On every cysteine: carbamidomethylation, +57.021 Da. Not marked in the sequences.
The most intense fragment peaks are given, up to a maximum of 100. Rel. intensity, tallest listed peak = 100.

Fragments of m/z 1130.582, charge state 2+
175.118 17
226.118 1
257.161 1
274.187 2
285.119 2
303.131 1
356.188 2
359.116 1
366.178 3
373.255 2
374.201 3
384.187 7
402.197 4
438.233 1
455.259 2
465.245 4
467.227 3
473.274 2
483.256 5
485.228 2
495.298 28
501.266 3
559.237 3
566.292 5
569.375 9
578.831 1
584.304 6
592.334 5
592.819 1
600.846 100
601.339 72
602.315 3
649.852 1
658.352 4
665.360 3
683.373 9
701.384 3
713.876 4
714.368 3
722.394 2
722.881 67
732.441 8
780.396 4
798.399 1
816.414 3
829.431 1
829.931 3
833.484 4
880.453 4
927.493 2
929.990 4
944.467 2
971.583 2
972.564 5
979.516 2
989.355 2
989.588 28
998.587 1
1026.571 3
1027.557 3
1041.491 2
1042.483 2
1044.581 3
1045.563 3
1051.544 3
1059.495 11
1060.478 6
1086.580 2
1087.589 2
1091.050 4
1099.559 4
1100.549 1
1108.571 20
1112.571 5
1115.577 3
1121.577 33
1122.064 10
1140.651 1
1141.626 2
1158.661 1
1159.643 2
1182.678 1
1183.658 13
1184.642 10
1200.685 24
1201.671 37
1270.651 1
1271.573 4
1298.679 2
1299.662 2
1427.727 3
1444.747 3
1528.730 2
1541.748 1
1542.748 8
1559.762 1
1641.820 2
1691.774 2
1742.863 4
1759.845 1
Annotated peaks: 175.118 = y1, 274.187 = y2, 373.255 = y3, 569.375 = y5, 732.441 = y6, 989.588 = y8, 1201.671 = y10, 601.339 = y10^2+, 1444.747 = y12, 722.881 = y12^2+, 1559.762 = y13, 780.396 = y13^2+, 829.931 = y14^2+, 880.453 = y15^2+, 929.990 = y16^2+, 979.516 = y17^2+, 1051.544 = y19^2+, 303.131 = b4, 402.197 = b5, 501.266 = b6, 602.315 = b7, 701.384 = b8, 816.414 = b9, 944.467 = b10, 1059.495 = b11, 1271.573 = b13, 1528.730 = b15, 1691.774 = b16, 257.161 = y2-NH3, 971.583 = y8-H2O, 972.564 = y8-NH3, 1087.589 = y9-NH3, 1183.658 = y10-H2O, 1184.642 = y10-NH3, 592.334 = y10-H2O^2+, 592.819 = y10-NH3^2+, 1298.679 = y11-H2O, 1299.662 = y11-NH3, 649.852 = y11-H2O^2+, 1427.727 = y12-NH3, 713.876 = y12-H2O^2+, 714.368 = y12-NH3^2+, 1541.748 = y13-H2O, 1542.748 = y13-NH3, 1641.820 = y14-NH3, 1742.863 = y15-NH3, 285.119 = b4-H2O, 384.187 = b5-H2O, 483.256 = b6-H2O, 584.304 = b7-H2O, 683.373 = b8-H2O, 798.399 = b9-H2O, 1041.491 = b11-H2O, 1042.483 = b11-NH3, 374.201 = a5, 473.274 = a6, 1121.577 = prec-H2O^2+, 1122.064 = prec-NH3^2+
Likeliest peptide: GTGSVVTVDQDPN[+0.9840]TRYPVVVR 0.99
Calculated mass: 2259.1495 Da | Explained intensity: 63% | Source protein: Uncharacterized protein (KIW84_061780, A0A9D4W584) | Location: 101-121 | Protein's organism: Pisum sativum | Order taken from the database: G1-T2, G3-S4, P12-N13, T14-R15, P17-V18

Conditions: The sample was taken from Lathyrus oleraceus. Sample details: material: chloroplast membrane fraction; extract: sucrose gradient membrane fraction, in-gel tryptic digest. The proteins underwent trypsin digestion. Mass spectrometer: Orbitrap Eclipse.